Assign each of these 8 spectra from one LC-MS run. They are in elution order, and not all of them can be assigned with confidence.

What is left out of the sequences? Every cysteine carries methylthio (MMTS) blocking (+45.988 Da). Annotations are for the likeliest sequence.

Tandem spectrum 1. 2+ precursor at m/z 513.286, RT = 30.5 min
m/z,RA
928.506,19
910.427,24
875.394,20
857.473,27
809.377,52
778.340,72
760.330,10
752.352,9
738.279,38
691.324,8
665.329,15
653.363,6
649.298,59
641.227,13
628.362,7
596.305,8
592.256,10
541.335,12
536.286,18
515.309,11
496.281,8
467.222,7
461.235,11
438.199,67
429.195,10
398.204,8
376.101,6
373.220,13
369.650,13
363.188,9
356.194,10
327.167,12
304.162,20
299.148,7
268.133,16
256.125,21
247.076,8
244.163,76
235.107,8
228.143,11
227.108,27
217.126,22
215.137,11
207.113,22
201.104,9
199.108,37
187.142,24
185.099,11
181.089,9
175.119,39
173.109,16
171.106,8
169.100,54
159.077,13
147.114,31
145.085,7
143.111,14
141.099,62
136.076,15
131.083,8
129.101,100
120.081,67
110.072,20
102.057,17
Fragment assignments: no assignments
ID: no peptide assigned

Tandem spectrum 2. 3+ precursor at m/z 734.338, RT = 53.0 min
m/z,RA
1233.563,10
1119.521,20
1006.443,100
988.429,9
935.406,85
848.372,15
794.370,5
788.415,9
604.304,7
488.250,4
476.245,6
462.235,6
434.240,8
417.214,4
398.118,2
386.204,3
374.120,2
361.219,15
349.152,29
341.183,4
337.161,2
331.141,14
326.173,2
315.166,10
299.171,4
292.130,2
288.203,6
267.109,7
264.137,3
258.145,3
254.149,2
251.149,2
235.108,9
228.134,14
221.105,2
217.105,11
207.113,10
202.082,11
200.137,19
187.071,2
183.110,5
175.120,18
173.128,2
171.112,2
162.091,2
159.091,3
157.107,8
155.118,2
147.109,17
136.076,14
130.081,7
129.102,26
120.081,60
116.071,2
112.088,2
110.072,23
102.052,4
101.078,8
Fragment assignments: no assignments
ID: none found

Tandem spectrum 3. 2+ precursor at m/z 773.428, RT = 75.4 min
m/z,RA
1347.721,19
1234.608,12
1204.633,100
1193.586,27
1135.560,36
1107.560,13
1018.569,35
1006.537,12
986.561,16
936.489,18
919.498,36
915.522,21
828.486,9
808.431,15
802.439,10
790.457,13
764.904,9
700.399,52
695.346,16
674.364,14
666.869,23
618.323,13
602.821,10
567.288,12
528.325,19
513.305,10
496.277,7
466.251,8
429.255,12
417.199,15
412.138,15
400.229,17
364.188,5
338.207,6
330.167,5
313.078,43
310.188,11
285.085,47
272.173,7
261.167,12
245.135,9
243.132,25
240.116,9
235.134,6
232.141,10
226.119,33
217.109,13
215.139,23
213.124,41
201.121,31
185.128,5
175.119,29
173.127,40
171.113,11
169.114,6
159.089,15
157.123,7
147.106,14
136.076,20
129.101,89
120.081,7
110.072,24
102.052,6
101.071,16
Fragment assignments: y1 = 175.119, y2 = 232.141, y6 = 618.323, y8 = 802.439, y10 = 1006.537, y12 = 1204.633, y12^2 = 602.821, y13^2 = 666.869, y9-H2O^2 = 466.251, b7-NH3^2 = 364.188, p-NH3^2 = 764.904, immonium F = 120.081
ID: VNKPTGFALGSIEGR, probability 80%

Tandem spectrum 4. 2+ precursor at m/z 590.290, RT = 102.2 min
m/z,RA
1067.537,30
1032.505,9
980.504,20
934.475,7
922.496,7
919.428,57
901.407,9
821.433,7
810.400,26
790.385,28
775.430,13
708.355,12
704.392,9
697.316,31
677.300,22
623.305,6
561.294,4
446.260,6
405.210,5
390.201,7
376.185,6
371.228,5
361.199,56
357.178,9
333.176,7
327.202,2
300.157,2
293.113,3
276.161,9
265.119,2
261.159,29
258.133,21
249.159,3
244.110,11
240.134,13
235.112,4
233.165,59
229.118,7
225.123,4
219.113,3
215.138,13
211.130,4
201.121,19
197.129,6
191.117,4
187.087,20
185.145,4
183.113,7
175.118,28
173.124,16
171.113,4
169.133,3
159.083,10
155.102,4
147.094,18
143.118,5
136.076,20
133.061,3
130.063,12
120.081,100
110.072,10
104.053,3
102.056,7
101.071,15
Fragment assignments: y1 = 175.118, y2 = 361.199, y5 = 677.300, y6 = 790.385, y7 = 919.428, y8 = 1032.505, b2 = 261.159, b3 = 390.201, y7-H2O = 901.407, a2 = 233.165, internal EIN = 357.178, immonium E = 102.056, immonium F = 120.081
ID: FLEINSDWR, probability 80%
Probable second peptide in the scan: ISGLIYEETR (2+, m/z 590.82): b2 = 201.121, b4 = 371.228, y3 = 405.210, y5 = 697.316, y6 = 810.400, y8 = 980.504, y9 = 1067.537

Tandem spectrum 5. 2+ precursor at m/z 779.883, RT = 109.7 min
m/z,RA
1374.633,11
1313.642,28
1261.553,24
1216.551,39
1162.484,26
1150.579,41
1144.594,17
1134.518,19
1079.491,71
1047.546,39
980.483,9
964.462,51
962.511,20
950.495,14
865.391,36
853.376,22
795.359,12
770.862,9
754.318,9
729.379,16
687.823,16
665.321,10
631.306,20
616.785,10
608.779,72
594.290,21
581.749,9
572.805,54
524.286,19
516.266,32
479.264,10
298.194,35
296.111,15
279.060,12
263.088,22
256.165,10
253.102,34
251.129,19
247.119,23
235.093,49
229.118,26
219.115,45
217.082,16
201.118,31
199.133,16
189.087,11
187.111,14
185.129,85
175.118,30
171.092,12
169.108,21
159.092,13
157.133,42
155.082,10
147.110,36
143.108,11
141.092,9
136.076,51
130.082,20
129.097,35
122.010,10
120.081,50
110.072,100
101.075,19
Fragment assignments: no assignments
ID: not identified

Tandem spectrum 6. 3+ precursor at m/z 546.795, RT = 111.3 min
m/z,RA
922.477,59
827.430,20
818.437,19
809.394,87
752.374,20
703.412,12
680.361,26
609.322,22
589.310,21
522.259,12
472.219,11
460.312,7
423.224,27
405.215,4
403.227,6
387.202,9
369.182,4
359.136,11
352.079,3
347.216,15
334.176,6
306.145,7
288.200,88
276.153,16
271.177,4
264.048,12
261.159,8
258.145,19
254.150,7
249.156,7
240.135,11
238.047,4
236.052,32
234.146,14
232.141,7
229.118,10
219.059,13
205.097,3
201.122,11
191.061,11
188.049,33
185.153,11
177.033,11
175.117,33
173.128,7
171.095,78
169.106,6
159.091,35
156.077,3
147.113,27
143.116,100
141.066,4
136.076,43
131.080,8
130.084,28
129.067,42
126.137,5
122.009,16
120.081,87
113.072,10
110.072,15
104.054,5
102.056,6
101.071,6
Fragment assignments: no assignments
ID: none found

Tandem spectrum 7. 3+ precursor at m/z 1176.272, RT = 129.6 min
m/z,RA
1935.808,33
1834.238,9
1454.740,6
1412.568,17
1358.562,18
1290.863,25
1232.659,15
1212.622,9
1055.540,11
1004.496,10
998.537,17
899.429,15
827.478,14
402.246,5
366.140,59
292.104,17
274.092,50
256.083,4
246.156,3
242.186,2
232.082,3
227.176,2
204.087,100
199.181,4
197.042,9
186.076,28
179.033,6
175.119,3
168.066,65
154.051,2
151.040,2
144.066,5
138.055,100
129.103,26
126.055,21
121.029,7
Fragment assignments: no assignments
ID: unidentified

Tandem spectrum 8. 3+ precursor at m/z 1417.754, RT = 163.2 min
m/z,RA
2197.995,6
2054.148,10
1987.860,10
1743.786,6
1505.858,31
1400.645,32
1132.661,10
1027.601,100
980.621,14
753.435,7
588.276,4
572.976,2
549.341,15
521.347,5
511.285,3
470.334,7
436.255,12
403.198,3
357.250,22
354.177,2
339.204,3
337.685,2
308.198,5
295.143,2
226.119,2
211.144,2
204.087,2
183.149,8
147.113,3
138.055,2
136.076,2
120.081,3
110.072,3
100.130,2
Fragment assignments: y1 = 147.113, y3 = 357.250, y4 = 470.334, y9 = 980.621, y14 = 1505.858, y14^2 = 753.435, y19^2 = 1027.601, y21^2 = 1132.661, b13 = 1400.645, internal PL-CO = 183.149, internal PL = 211.144, internal QP = 226.119, internal PLP = 308.198, internal QPL = 339.204, internal PQQ = 354.177, internal PFGT = 403.198, internal QPLP = 436.255, internal PQSVV = 511.285, internal PPLQL = 549.341, internal PFGTGQ = 588.276, immonium H = 110.072, immonium F = 120.081
ID: HVDQLSSSFGNLDPFGTGQPLPPLQLPQQTAPQSVVLPLK, probability 60%

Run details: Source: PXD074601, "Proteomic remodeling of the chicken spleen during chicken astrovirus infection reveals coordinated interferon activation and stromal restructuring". Sample species: Gallus gallus. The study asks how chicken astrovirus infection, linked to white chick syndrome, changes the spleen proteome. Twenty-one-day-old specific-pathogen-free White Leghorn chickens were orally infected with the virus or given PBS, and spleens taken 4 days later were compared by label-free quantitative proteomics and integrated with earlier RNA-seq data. The sample: strain: specific-pathogen-free White Leghorn; material: spleen; time: 4 days post-infection. Proteins were subjected to digestion with trypsin. The experiment used Q Exactive as its mass spectrometer.